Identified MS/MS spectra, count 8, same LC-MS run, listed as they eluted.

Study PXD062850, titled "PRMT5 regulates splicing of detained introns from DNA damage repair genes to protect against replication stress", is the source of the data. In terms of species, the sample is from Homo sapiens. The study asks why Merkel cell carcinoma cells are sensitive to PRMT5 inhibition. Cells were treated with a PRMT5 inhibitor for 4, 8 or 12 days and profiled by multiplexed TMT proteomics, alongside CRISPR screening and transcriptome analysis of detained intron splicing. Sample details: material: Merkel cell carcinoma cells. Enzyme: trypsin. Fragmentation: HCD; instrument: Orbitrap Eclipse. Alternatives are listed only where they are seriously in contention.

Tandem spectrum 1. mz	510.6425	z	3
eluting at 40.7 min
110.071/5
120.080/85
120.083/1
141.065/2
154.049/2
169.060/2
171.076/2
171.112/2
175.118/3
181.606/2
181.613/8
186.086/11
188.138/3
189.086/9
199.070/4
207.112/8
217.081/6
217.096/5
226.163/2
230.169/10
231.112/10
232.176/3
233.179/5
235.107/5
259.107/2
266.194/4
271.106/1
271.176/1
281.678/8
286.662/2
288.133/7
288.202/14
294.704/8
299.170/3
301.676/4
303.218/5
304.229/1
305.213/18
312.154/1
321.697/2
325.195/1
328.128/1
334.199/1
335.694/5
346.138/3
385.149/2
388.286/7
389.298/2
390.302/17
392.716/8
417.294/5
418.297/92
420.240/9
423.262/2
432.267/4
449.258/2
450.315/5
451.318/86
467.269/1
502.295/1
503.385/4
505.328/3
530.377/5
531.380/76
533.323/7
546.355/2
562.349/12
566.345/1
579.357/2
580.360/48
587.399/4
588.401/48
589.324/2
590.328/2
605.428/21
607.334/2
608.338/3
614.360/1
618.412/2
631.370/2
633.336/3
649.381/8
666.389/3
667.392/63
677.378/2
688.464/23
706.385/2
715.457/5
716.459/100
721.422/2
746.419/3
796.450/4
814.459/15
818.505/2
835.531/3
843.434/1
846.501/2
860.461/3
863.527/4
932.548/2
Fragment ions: y1 +K(tmtpro) (451.318), y1²⁺ (226.163), y2 +E (580.360), y3 +S (667.392), y3²⁺ (334.199), y4 +F (814.459), b1 +(tmtpro)-L (418.297), b2 +L (531.380), b3 +G (588.401), b4 +Q (716.459), b5 +F (863.527), y2-H2O (562.349), y2-H2O²⁺ (281.678), y3-H2O (649.381), y3-H2O²⁺ (325.195), y4-H2O (796.450), b5-NH3 (846.501), b6-H2O (932.548), a1 (390.302), a2 (503.385), a4 (688.464), a5 (835.531), int(LG) (171.112), int(GQ) (186.086), int(SE-CO) (189.086), int(SE-H2O) (199.070), int(FS-CO) (207.112), int(SE) (217.081), int(FS-H2O) (217.096), int(FS) (235.107), int(LGQ) (299.170), imm. F (120.080), intact tag (305.213)
Putative peptide: (tmtpro)-LLGQFSEK(tmtpro) (prob. 99%)
Residues the ladder does not order: none

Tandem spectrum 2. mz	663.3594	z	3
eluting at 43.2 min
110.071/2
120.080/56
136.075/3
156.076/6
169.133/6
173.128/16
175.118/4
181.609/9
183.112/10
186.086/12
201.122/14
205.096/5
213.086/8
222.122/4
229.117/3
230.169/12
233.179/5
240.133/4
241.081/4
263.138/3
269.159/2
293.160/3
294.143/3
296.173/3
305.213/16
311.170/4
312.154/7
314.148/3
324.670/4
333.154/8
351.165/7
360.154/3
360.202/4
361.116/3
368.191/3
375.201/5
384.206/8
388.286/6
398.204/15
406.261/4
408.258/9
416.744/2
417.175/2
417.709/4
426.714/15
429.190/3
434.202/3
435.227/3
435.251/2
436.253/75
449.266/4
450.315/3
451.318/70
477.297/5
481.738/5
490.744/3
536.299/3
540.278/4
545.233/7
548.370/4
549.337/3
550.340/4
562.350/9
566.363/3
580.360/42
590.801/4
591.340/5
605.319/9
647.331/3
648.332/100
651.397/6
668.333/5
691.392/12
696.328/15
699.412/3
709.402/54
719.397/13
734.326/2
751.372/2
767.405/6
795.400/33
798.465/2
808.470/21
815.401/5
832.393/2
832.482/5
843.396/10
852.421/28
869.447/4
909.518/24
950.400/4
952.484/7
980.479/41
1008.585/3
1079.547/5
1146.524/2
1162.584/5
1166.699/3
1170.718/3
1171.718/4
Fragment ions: y1 +K(tmtpro) (451.318), y2 +E (580.360), y3 +E (709.402), y4 +V (808.470), y5 +T (909.518), y6 +V (1008.585), b1 +(tmtpro)-M (436.253), b3 +PD (648.332), b4 +F (795.400), b5 +G (852.421), b6 +Q (980.479), b7 +V (1079.547), y2-H2O (562.350), y3-H2O (691.392), b8-H2O (1162.584), a1 (408.258), a4 (767.405), a6 (952.484), int(VT-CO) (173.128), int(VT-H2O) (183.112), int(GQ) (186.086), int(VT) (201.122), int(FG) (205.096), int(PD) (213.086), int(VE) (229.117), int(FGQ) (333.154), int(PDF) (360.154), int(PDFG) (417.175), int(PDFGQ) (545.233), imm. F (120.080), intact tag (305.213)
Putative peptide: (tmtpro)-MPDFGQVTVEEK(tmtpro) (prob. 99%)
Residues the ladder does not order: P2-D3
Probably mixed in: (tmtpro)-TANQLMNDFAEK(tmtpro), charge 3, m/z 664.02; its peaks: b2 (477.297), b3 (591.340), y3 (651.397), b4 (719.397), y4 (798.465), b5 (832.482)

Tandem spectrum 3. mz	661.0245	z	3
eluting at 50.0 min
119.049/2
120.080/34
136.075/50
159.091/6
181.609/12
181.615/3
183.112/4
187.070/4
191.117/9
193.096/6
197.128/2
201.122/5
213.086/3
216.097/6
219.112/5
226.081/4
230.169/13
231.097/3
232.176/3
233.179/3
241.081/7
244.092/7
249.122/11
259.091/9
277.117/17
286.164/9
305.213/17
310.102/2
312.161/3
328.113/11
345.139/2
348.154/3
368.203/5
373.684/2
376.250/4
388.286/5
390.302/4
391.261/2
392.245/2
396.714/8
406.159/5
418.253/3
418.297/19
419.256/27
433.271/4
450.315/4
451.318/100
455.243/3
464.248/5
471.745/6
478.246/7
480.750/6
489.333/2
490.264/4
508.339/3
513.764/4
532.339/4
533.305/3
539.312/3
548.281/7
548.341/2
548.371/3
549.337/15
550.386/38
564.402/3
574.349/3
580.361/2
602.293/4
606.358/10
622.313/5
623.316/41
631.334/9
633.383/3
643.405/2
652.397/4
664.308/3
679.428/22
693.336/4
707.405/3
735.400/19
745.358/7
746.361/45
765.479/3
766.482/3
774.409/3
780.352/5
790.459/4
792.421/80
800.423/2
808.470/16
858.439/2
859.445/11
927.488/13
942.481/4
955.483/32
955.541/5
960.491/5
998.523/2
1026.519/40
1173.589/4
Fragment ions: y1 +K(tmtpro) (451.318), y2 +V (550.386), y3 +E (679.428), y4 +E (808.470), y5 +F (955.541), y10³⁺ (478.246), b1 +(tmtpro)-L (418.297), b2 +M (549.337), b3 +G (606.358), b4 +E (735.400), b5 +G (792.421), b6 +Y (955.483), b7 +A (1026.519), b8 +F (1173.589), y4-H2O (790.459), b5-H2O (774.409), a1 (390.302), a4 (707.405), a6 (927.488), a7 (998.523), int(GE) (187.070), int(AF-CO) (191.117), int(AF) (219.112), int(GEG-H2O) (226.081), int(EE-CO) (231.097), int(EE-H2O) (241.081), int(GEG) (244.092), int(FE-CO) (249.122), int(EE) (259.091), int(FE) (277.117), int(AFE) (348.154), int(FEE) (406.159), imm. F (120.080), imm. Y (136.075), intact tag (305.213)
Putative peptide: (tmtpro)-LMGEGYAFEEVK(tmtpro) (prob. 99%)
Residues the ladder does not order: none

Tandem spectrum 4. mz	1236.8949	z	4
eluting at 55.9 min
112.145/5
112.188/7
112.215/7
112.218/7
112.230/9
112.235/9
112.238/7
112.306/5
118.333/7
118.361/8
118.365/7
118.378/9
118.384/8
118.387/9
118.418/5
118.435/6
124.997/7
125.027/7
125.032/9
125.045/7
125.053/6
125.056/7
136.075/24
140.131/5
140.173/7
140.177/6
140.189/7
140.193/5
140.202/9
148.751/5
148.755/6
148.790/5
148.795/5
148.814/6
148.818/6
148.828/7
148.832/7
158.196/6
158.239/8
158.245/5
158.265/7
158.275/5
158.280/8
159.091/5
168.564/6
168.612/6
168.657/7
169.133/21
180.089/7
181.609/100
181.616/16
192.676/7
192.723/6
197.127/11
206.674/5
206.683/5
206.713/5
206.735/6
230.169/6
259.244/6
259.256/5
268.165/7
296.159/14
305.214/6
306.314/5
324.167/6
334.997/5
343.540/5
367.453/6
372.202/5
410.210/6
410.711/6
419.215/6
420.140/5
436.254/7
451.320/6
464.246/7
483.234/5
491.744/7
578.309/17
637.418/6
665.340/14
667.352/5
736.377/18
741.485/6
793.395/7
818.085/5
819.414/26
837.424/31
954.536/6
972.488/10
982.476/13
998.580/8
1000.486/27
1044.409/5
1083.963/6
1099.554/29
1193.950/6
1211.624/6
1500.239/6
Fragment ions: y1 +K(tmtpro) (451.320), y3 +SV (637.418), y6 +ETS (954.536), b3 +(tmtpro)-GSE (578.309), b4 +S (665.340), b5 +A (736.377), b6 +T (837.424), b7 +Y (1000.486), b8 +V (1099.554), b28³⁺ (1211.624), b6-H2O (819.414), b7-H2O (982.476), a7 (972.488), int(PVA) (268.165), int(PPT) (296.159), int(PPTPA) (464.246), int(PAWQ) (483.234), int(PEIK(tmtpro)PE) (998.580), imm. Y (136.075), imm. W (159.091), intact tag (305.214)
Putative peptide: (tmtpro)-GSESATYVPVAPPTPAWQPEIK(tmtpro)PEPAWHDQDETSSVK(tmtpro) (prob. 90%)
Residues the ladder does not order: G1-E3, P9-H28, D29-D31, E32-S34, S35-V36

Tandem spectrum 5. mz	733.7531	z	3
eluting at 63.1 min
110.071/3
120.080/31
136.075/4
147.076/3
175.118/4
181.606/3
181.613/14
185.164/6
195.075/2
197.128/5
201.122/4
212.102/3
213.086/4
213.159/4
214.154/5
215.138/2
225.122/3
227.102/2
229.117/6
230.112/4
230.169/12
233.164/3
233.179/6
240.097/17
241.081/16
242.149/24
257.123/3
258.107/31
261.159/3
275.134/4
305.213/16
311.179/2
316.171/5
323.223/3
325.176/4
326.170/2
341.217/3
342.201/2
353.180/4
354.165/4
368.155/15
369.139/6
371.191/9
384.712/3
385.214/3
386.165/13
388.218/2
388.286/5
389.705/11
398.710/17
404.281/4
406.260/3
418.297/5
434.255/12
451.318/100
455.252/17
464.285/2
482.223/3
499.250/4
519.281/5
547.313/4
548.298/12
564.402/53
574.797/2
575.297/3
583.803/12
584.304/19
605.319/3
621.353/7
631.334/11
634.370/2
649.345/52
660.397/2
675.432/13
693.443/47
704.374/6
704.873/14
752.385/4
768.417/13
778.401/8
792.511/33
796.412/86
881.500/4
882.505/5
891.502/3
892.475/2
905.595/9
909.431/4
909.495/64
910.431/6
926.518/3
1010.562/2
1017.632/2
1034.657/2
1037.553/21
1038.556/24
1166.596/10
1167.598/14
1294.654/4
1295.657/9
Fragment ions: y1 +K(tmtpro) (451.318), y2 +L (564.402), y3 +E (693.443), y4 +V (792.511), y5 +L (905.595), b1 +(tmtpro)-E (434.255), b2 +N (548.298), b3 +T (649.345), b4 +F (796.412), b5 +L (909.495), b6 +Q (1037.553), b7 +E (1166.596), b8 +Q (1294.654), y3-H2O (675.432), b3-H2O (631.334), b4-H2O (778.401), b5-NH3 (892.475), a1 (406.260), a3 (621.353), a4 (768.417), a5 (881.500), int(LV-CO) (185.164), int(VE-CO) (201.122), int(LV) (213.159), int(LQ-CO) (214.154), int(VE) (229.117), int(QE-CO) (230.112), int(FL-CO) (233.164), int(QE-H2O) (240.097), int(LQ) (242.149), int(QE) (258.107), int(FL) (261.159), int(QLV) (341.217), int(LVE) (342.201), int(LQE-H2O) (353.180), int(QEQ-H2O) (368.155), int(LQE) (371.191), int(QEQ) (386.165), int(LQEQ) (499.250), imm. F (120.080), intact tag (305.213), b6 13C (1038.556), b7 13C (1167.598)
Putative peptide: (tmtpro)-ENTFLQEQLVELK(tmtpro) (prob. 99%)
Residues the ladder does not order: none

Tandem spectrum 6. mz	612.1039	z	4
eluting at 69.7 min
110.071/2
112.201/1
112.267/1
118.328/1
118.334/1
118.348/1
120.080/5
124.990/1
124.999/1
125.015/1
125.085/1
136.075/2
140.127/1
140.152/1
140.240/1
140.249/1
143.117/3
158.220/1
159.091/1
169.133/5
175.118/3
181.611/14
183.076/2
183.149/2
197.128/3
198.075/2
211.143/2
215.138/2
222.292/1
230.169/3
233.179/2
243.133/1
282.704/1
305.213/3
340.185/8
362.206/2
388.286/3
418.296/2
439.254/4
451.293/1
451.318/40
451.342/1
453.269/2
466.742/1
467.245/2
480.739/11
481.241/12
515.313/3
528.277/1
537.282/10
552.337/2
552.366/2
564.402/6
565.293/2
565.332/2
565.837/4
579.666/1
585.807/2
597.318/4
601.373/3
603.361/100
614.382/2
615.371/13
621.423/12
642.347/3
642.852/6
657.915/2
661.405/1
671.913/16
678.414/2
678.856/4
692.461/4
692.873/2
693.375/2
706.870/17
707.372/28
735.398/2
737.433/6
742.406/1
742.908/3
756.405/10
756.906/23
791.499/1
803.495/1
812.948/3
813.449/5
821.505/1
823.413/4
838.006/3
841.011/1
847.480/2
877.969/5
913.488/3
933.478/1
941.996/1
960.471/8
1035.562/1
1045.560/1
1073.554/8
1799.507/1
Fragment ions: y1 +K(tmtpro) (451.318), y2 +I (564.402), y2²⁺ (282.704), y3 +G (621.423), y4 +A (692.461), y5 +E (821.505), b2 +(tmtpro)-EY (597.318), b4 +PE (823.413), b5 +H (960.471), b5²⁺ (480.739), b6 +L (1073.554), b6²⁺ (537.282), b7²⁺ +P (585.807), b8²⁺ +L (642.347), b9²⁺ +E (706.870), b10²⁺ +V (756.405), b11²⁺ +L (812.948), y5-H2O (803.495), b6-H2O²⁺ (528.277), a6 (1045.560), int(PLE) (340.185), int(PLEV) (439.254), int(LPLE) (453.269), int(PLEVL) (552.337), imm. H (110.071), imm. Y (136.075), intact tag (305.213), b5²⁺ 13C (481.241), b9²⁺ 13C (707.372), b11²⁺ 13C (813.449)
Putative peptide: (tmtpro)-EYPEHLPLEVLEAGIK(tmtpro) (prob. 99%)
Residues the ladder does not order: E1-Y2, P3-E4

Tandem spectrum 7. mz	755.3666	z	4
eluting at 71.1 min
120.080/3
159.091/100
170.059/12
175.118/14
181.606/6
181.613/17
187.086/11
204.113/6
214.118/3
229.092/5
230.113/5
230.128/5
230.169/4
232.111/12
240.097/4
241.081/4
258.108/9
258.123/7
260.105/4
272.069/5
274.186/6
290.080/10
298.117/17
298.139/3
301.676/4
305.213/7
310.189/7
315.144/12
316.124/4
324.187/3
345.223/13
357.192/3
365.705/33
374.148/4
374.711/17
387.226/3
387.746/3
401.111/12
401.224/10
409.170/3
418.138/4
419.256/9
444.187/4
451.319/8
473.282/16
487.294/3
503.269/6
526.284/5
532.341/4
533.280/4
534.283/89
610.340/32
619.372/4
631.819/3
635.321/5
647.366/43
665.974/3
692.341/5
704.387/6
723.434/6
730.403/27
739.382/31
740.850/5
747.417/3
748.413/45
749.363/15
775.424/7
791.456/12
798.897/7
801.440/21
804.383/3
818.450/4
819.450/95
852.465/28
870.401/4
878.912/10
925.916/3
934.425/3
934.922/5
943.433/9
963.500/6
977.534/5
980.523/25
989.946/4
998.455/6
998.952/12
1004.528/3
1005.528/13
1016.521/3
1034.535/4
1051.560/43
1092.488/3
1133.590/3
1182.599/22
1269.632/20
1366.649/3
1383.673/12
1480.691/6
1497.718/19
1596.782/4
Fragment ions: y1 +R (175.118), y2 +V (274.186), y3 +A (345.223), y4 +Q (473.282), y5 +H (610.340), y6 +E (739.382), y7 +L (852.465), y8 +Q (980.523), y9 +A (1051.560), y9²⁺ (526.284), y10 +M (1182.599), y11 +S (1269.632), y11²⁺ (635.321), y12 +N (1383.673), y12²⁺ (692.341), y13 +N (1497.718), y13²⁺ (749.363), y14 +V (1596.782), y14²⁺ (798.897), y15²⁺ +C(cam) (878.912), y16²⁺ +E (943.433), b1 +(tmtpro)-N (419.256), b2 +D (534.283), b3 +I (647.366), b4 +T (748.413), b5 +A (819.450), b6 +W (1005.528), b7 +Q (1133.590), y8-NH3 (963.500), y9-NH3 (1034.535), y12-NH3 (1366.649), y13-NH3 (1480.691), y13-NH3²⁺ (740.850), y15-NH3²⁺ (870.401), y16-H2O²⁺ (934.425), y16-NH3²⁺ (934.922), y17-H2O²⁺ (998.455), y17-NH3²⁺ (998.952), b4-H2O (730.403), b5-H2O (801.440), a3 (619.372), a5 (791.456), a6 (977.534), int(VN) (214.118), int(NN) (229.092), int(QE-CO) (230.113), int(AW-CO) (230.128), int(C(cam)V-CO) (232.111), int(QE-H2O) (240.097), int(QE) (258.108), int(AW) (258.123), int(C(cam)V) (260.105), int(EC(cam)-H2O) (272.069), int(EC(cam)) (290.080), int(WQ) (315.144), int(NNS) (316.124), int(C(cam)VN) (374.148), int(QEC(cam)) (418.138), int(WQE) (444.187), imm. W (159.091), intact tag (305.213)
Putative peptide: (tmtpro)-NDITAWQEC(cam)VNNSMAQLEHQAVR (prob. 99%)
Residues the ladder does not order: none

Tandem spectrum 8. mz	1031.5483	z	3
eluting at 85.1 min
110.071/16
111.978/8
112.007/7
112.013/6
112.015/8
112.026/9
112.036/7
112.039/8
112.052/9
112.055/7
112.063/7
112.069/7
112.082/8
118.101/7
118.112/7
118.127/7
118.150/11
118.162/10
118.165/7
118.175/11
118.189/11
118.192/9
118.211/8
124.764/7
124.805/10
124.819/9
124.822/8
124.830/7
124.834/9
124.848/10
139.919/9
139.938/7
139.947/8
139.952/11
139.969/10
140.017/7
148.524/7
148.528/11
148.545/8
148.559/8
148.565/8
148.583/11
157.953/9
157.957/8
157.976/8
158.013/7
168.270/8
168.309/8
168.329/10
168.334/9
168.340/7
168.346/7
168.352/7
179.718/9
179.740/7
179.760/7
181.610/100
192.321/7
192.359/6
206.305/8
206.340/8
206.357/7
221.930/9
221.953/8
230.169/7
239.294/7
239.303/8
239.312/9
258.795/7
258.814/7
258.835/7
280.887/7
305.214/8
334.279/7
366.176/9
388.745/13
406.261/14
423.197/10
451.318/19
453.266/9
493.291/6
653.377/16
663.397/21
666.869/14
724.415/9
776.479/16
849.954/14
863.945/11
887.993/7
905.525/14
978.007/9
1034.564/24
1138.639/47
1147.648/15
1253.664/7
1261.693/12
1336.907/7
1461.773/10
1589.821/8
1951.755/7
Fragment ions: y1 +K(tmtpro) (451.318), y3 +SD (653.377), y4 +A (724.415), y8 (1138.639), y9 +D (1253.664), b1 +(tmtpro)-T (406.261), b2 +S (493.291), b4 +GL (663.397), b5 +L (776.479), b6 +E (905.525), b7 +E (1034.564), b8 +L (1147.648), b9 +N (1261.693), b11 +AE (1461.773), b13 +AG (1589.821), b14²⁺ +H (863.945), b16²⁺ +LD (978.007), int(HLD) (366.176), int(GHLD) (423.197), imm. H (110.071), intact tag (305.214)
Putative peptide: (tmtpro)-TSGLLEELNAEAGHLDPGFLASDK(tmtpro) (prob. 99%)
Residues the ladder does not order: G3-L4, A10-E11, A12-G13, P17-L20, S22-D23